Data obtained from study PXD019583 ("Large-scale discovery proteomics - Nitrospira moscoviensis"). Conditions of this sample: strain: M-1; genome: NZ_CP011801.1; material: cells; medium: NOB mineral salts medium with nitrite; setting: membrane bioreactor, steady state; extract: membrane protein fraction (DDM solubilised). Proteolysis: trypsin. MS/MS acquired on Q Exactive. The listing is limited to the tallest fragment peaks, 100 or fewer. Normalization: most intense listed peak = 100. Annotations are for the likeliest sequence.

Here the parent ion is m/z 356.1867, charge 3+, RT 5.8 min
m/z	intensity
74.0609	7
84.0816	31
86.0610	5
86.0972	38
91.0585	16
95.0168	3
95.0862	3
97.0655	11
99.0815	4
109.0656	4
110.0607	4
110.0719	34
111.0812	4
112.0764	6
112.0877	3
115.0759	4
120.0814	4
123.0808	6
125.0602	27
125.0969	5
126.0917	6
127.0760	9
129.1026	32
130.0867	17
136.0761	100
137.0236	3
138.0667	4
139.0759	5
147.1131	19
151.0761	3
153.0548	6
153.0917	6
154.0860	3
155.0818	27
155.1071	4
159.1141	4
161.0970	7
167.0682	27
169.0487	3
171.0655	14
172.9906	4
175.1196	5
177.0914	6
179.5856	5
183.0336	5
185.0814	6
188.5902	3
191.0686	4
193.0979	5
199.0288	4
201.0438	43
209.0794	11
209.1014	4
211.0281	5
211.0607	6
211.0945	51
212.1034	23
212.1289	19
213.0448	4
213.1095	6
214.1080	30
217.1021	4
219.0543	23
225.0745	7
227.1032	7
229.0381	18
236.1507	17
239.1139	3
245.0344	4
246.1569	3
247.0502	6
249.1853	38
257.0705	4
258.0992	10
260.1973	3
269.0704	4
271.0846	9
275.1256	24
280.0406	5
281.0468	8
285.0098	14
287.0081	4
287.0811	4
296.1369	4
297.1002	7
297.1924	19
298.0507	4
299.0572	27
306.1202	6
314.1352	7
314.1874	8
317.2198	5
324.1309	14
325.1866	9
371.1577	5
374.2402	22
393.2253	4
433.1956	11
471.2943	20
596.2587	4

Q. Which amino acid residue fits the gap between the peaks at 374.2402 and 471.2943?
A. The step is 97.0541; proline (P) has residue mass 97.0528 and matches it.

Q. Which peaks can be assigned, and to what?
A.
- y1 +K, 147.1131
- y1++, 74.0609
- y2 +L, 260.1973
- y3 +G, 317.2198
- y3++, 159.1141
- y4 +G, 374.2402
- y5 +P, 471.2943
- y5++, 236.1507
- b2 +HH, 275.1256
- b2++, 138.0667
- b3++ +T, 188.5902
- b4 +G, 433.1956
- b4++, 217.1021
- b5 +Y, 596.2587
- y1-H2O, 129.1026
- y1-NH3, 130.0867
- b3-H2O++, 179.5856
- PGG internal, 212.1034
- HTG internal, 296.1369
- PGGL internal, 325.1866
- imm(K-NH3), 84.0816
- imm(L/I), 86.0972
- imm(H), 110.0719
- imm(Y), 136.0761

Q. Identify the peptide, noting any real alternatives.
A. HHTGYPGGLK (confidence 99%)

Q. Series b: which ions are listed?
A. b2, b3, b4 and b5.

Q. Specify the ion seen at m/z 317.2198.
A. What appears at m/z 317.2198 is y3, namely the last 3 residues (GLK), charge 1+.